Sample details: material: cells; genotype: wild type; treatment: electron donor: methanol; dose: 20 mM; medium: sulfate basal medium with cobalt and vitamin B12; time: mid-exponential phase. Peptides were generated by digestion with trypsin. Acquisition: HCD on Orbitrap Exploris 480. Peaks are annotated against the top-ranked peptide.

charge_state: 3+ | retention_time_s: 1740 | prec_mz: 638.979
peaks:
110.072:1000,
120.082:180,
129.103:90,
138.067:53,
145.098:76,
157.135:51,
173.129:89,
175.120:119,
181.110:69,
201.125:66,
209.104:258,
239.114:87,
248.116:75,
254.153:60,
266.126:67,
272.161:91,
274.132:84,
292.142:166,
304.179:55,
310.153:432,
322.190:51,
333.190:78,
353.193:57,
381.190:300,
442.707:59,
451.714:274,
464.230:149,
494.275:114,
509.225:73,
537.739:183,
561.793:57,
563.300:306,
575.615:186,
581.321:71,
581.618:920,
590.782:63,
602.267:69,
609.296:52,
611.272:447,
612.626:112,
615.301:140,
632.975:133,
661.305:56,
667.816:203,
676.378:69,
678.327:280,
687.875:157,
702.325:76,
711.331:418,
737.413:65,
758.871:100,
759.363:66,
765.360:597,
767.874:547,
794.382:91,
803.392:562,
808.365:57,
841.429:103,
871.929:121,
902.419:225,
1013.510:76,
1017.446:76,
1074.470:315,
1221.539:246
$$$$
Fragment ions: 110.072 imm. H, 120.082 imm. F, 145.098 a2+, 173.129 internal-LS-CO, 175.120 y1+, 181.110 internal-HA-CO, 201.125 internal-LS, 209.104 internal-HA, 239.114 internal-TH, 254.153 internal-ALS-H2O, 272.161 internal-ALS, 292.142 b3-H2O+, 310.153 b3+, 322.190 internal-HAL, 333.190 y3+, 353.193 a4+, 381.190 b4+, 442.707 y8-H2O++, 451.714 y8++, 464.230 y4+, 494.275 b5+, 509.225 y9++, 537.739 y10++, 563.300 y5+, 581.618 y16+++, 602.267 y11-H2O++, 611.272 y11++, 615.301 y17+++, 632.975 p-H2O+++, 661.305 y6-NH3+, 667.816 y12++, 676.378 b7-H2O+, 678.327 y6+, 702.325 y13-H2O++, 711.331 y13++, 758.871 y14-H2O++, 759.363 y14-NH3++, 765.360 y7+, 767.874 y14++, 794.382 y15-H2O++, 803.392 y15++, 871.929 y16++, 902.419 y8+, 1013.510 b10+, 1017.446 y9+, 1074.470 y10+, 1221.539 y11+
Best candidate: ATHALSIFGDHSDVMSAR [0.99]
PTMs: none
Intensity explained: 88%
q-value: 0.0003
Measured neutral mass: 1913.915 Da
Order not fixed by the main ion series: S16-A17